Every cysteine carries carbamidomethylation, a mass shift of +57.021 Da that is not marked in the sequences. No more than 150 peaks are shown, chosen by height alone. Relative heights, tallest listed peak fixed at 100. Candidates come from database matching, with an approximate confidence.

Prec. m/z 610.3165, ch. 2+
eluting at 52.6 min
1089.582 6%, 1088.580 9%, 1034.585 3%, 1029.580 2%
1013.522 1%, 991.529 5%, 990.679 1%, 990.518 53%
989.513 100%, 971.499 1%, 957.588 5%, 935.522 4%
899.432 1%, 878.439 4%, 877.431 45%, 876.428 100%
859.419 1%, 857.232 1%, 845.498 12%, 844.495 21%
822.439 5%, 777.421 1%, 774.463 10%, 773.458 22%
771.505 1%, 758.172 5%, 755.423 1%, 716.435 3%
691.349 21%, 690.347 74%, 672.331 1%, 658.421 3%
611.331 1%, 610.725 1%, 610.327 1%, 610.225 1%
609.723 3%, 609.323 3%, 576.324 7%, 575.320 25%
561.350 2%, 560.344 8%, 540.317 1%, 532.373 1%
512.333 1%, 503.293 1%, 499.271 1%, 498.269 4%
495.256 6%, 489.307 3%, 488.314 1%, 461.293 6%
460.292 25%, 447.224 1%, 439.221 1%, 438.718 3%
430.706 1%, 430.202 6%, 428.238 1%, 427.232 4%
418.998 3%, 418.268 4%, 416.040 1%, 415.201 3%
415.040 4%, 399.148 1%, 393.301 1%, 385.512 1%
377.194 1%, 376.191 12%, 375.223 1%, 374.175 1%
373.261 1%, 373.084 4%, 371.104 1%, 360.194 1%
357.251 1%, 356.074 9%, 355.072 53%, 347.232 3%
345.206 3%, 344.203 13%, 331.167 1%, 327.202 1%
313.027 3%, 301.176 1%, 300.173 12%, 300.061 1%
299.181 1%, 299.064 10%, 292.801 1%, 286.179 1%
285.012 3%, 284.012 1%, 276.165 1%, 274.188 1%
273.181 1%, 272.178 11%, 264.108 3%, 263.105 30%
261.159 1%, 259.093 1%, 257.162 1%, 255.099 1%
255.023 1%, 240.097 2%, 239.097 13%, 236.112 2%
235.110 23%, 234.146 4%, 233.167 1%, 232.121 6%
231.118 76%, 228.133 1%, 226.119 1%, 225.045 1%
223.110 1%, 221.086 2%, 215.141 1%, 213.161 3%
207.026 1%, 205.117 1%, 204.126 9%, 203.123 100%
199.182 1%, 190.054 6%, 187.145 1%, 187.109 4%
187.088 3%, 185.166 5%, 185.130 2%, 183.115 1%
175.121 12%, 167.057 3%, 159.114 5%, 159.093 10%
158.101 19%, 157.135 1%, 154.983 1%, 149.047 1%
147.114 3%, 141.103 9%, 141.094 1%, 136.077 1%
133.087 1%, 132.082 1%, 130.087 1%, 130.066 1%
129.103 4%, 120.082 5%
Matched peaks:
- 175.121: y1 +R
- 274.188: y2 +V
- 373.261: y3 +V
- 460.292: y4 +S
- 575.320: y5 +D
- 690.347: y6 +N(deam)
- 876.428: y7 +W
- 438.718: y7(2+)
- 989.513: y8 +L
- 495.256: y8(2+)
- 1088.580: y9 +V
- 231.118: b2 +MV
- 344.203: b3 +L
- 257.162: y2-17
- 672.331: y6-18
- 430.202: y7-17(2+)
- 971.499: y8-18
- 203.123: a2
- 159.114: int(SV-28)
- 185.166: int(VL-28)
- 187.109: int(SV)
- 213.161: int(VL)
- 272.178: int(LW-28)
- 286.179: int(SVV)
- 300.173: int(LW)
- 415.201: int(LWN(deam))
- 159.093: imm W
- 204.126: a2 13C
- 232.121: b2 13C
- 273.181: int(LW-28) 13C
- 301.176: int(LW) 13C
- 345.206: b3 13C
- 430.706: y7-17(2+) 13C
- 439.221: y7(2+) 13C
- 461.293: y4 13C
- 576.324: y5 13C
- 691.349: y6 13C
- 877.431: y7 13C
- 878.439: y7 13C2
- 990.518: y8 13C
- 991.529: y8 13C2
- 1089.582: y9 13C
Putative peptide: MVLWN(deam)DSVVR
Posterior probability: 0.99
Runners-up: none found
Modifications: deamidation on N5 | Chemical formula: C54H86N14O16S | Share of listed intensity explained: 65% | Bond coverage: 9 of 9 | Residues the ladder does not order: none

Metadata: The sample originates from Homo sapiens. Peptides were produced with trypsin as the protease. Fragmentation = HCD.